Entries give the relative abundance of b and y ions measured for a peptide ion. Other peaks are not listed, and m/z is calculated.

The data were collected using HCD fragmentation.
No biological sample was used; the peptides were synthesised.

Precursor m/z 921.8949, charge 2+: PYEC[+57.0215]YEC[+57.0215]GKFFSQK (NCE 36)
147.113	22	y1
261.123	100	b2
275.171	6	y2
362.203	44	y3
390.166	66	b3
509.272	32	y4
550.197	30	b4
656.340	40	y5
713.260	9	b5
727.316	16	y11++
784.435	10	y6
791.837	3	y12++
841.457	29	y7
842.303	11	b6
1001.487	31	y8
1059.355	5	b8
1130.530	19	y9
1187.450	4	b9
1293.593	16	y10
1453.624	11	y11
1582.667	6	y12

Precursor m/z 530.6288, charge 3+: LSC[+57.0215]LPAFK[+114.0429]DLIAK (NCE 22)
147.113	8	y1
201.123	34	b2
218.150	12	y2
331.234	5	y3
361.154	16	b3
401.245	10	y6++
444.318	5	y4
474.238	13	b4
474.779	20	y7++
510.298	3	y8++
516.271	3	b8++
558.824	77	y9++
571.291	3	b5
573.784	3	b9++
615.366	25	y10++
630.326	1	b10++
642.328	10	b6
686.868	6	b11++
695.382	84	y11++
722.387	2	b12++
738.898	100	y12++
789.396	4	b7
801.483	9	y6
948.551	5	y7
1019.588	3	y8
1116.641	17	y9

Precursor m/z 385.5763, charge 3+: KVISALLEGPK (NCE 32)
147.113	22	y1
228.171	4	b2
244.166	44	y2
272.160	14	y5++
301.187	100	y3
341.255	9	b3
428.287	6	b4
430.230	58	y4
464.279	10	y9++
499.324	59	b5
543.314	87	y5
612.408	27	b6
656.398	14	y6
725.492	2	b7
727.435	2	y7

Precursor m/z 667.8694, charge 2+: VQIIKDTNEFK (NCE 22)
228.134	100	b2
294.181	67	y2
341.218	67	b3
554.306	67	y9++
618.335	33	y10++
881.436	33	y7
994.520	33	y8
1107.604	33	y9

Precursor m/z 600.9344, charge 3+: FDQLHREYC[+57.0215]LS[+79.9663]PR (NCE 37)
175.119	62	y1
263.103	19	b2
272.172	100	y2
391.161	14	b3
769.850	13	y11++

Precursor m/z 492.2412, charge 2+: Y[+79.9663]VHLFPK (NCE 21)
147.113	13	y1
244.166	74	y2
321.192	35	y5++
343.105	11	b2
370.726	6	y6++
391.234	33	y3
419.188	1	b6++
480.164	31	b3
504.318	26	y4
593.248	31	b4
641.377	57	y5
740.317	100	b5
837.370	13	b6

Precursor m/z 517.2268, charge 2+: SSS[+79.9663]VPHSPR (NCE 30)
175.071	4	b2
175.119	2	y1
248.635	6	y4++
272.172	5	y2
297.161	50	y5++
342.070	4	b3
346.696	21	y6++
359.204	10	y3
430.195	3	y7++
496.263	9	y4
593.315	100	y5
675.250	1	b6
692.384	21	y6
859.382	2	y7

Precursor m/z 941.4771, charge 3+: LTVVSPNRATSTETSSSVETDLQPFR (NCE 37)
175.119	58	y1
215.139	43	b2
314.207	20	b3
322.187	6	y2
413.276	9	b4
419.240	100	y3
547.299	28	y4
596.304	5	y10++
660.383	99	y5
775.410	26	y6
876.457	60	y7
1005.500	88	y8
1039.589	7	b10
1104.568	36	y9
1162.062	20	y21++
1191.600	32	y10
1205.578	23	y22++
1227.669	7	b12
1255.112	10	y23++
1278.632	28	y11
1304.646	7	y24++
1356.712	19	b13
1365.664	15	y12
1466.712	10	y13
1544.792	6	b15

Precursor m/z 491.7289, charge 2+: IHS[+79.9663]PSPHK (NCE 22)
147.113	28	y1
251.150	79	b2
381.224	29	y3
418.149	32	b3
418.676	19	b7++
435.187	100	y7++
565.309	52	y5
602.233	10	b5
732.308	79	y6
836.345	24	b7

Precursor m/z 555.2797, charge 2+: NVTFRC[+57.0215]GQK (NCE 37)
147.113	15	y1
214.119	17	b2
275.171	2	y2
315.166	6	b3
332.193	3	y3
398.200	3	y6++
448.724	17	y7++
492.223	7	y4
498.258	7	y8++
618.336	3	b5
648.325	8	y5
778.366	11	b6
795.393	25	y6
835.388	7	b7
896.441	100	y7
963.447	7	b8
995.509	4	y8

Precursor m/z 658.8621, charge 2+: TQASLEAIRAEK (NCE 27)
147.113	12	y1
230.114	85	b2
276.155	2	y2
301.151	32	b3
347.193	6	y3
388.183	9	b4
501.267	1	b5
503.294	14	y4
508.790	4	y9++
544.309	24	y10++
585.809	4	b11++
608.338	13	y11++
616.378	10	y5
630.309	4	b6
687.415	28	y6
701.346	2	b7
816.457	42	y7
929.541	27	y8
970.532	5	b9
1016.573	65	y9
1041.569	3	b10
1087.611	100	y10
1170.611	12	b11

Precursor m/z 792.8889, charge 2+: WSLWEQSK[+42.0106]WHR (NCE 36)
175.119	37	y1
274.119	25	b2
312.178	23	y2
387.203	8	b3
442.230	1	y6++
498.257	23	y3
506.752	4	y7++
573.282	2	b4
599.791	10	y8++
656.333	2	y9++
668.363	14	y4
702.325	3	b5
755.395	44	y5
883.453	62	y6
1012.496	100	y7
1198.575	70	y8
1311.659	20	y9
1398.691	18	y10

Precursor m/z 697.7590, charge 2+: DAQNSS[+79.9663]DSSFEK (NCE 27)
147.113	24	y1
187.071	58	b2
276.155	23	y2
315.130	53	b3
423.224	19	y3
429.173	23	b4
510.256	22	y4
516.205	10	b5
597.288	35	y5
604.727	52	y10++
712.315	21	y6
879.313	34	y7
966.345	39	y8
1080.388	100	y9